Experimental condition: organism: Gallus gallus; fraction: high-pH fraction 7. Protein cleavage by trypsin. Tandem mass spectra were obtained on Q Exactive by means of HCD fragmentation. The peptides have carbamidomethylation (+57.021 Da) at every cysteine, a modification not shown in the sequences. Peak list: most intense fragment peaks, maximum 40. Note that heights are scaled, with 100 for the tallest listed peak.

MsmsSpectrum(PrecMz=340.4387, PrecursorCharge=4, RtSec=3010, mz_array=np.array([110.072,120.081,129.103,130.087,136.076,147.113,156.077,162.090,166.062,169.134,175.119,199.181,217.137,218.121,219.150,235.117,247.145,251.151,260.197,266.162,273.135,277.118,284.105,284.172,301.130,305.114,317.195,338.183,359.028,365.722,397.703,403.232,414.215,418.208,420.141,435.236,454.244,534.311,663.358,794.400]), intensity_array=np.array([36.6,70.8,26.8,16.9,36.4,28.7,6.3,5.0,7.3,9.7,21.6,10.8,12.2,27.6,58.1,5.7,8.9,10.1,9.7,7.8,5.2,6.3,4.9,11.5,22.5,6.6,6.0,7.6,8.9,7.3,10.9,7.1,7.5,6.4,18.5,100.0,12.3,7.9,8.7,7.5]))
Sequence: YHLTNPHLVHK
Reliability: high
Runners-up: none
Mods: none; Precursor error: +0.1 ppm; Intensity explained: 31%; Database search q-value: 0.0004; Source protein: Sphingomyelin phosphodiesterase 4 (SMPD4, A0A8V1A0L9); Species: Gallus gallus; Neutral mass: 1357.726 Da
Peak labels:
147.113 → y1
284.172 → y2
317.195 → y5^2
365.722 → y6^2
301.130 → b2
414.215 → b3
129.103 → y1-H2O
130.087 → y1-NH3
266.162 → y2-H2O
273.135 → a2
110.072 → H immonium
136.076 → Y immonium